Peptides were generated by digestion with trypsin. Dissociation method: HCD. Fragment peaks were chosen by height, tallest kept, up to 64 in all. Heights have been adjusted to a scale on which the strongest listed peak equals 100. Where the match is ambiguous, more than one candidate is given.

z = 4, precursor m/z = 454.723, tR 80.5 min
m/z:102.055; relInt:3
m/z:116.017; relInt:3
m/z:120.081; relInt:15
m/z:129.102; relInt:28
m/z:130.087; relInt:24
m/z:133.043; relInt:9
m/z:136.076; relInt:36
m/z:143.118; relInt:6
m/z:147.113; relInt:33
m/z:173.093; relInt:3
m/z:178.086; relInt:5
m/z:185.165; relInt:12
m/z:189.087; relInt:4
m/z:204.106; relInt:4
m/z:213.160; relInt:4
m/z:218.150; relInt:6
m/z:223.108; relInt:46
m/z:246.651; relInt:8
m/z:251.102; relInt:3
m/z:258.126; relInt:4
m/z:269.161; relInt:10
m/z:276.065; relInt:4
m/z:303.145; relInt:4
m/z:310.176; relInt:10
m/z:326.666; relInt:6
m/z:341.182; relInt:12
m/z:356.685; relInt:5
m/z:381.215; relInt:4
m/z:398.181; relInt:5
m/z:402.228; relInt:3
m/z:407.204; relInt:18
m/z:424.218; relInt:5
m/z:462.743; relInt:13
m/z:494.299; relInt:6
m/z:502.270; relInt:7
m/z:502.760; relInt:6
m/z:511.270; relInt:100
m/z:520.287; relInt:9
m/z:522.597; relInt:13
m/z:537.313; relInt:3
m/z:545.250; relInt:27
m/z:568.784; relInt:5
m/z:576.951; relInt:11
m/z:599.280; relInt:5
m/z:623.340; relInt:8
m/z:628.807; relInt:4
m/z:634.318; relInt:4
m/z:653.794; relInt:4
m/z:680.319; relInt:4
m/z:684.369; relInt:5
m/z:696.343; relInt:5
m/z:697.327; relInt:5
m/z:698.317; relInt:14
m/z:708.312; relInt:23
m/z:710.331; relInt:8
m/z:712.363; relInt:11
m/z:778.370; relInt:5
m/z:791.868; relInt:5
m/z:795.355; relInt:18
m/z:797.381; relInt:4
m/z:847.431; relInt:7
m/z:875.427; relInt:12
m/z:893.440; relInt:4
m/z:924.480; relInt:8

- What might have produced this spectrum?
  SYRLC(cam)DPSERELYK (confidence 0.99)

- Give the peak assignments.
  immonium E (102.06) | y1-H2O (129.10) | y1-NH3 (130.09) | immonium C(cam) (133.04) | immonium Y (136.08) | y1 (147.11) | b3++ (204.11) | a2 (223.11) | b2 (251.10) | int C(cam)D (276.07) | y2 (310.18) | y8+++ (341.18) | b6++ (398.18) | b3 (407.20) | y7++ (462.74) | y8-NH3++ (502.76) | y8++ (511.27) | b4 (520.29) | y12+++ (522.60) | int RLC(cam)D (545.25) | y9++ (568.78) | y13+++ (576.95) | int PSERE (599.28) | b5 (680.32) | int PSEREL (712.36) | y7 (924.48)

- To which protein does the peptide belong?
  Mitochondrial amidoxime reducing component 2 (MTARC2, Q969Z3), residues 295 to 308.

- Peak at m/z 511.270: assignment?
  Assignment for m/z 511.270: y8++, i.e. the last 8 residues (PSERELYK), charge 2+.

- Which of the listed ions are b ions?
  b2, b3, b4, b5 and b6.

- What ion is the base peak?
  That peak, m/z 511.270, is y8++: the last 8 residues (PSERELYK), charge 2+.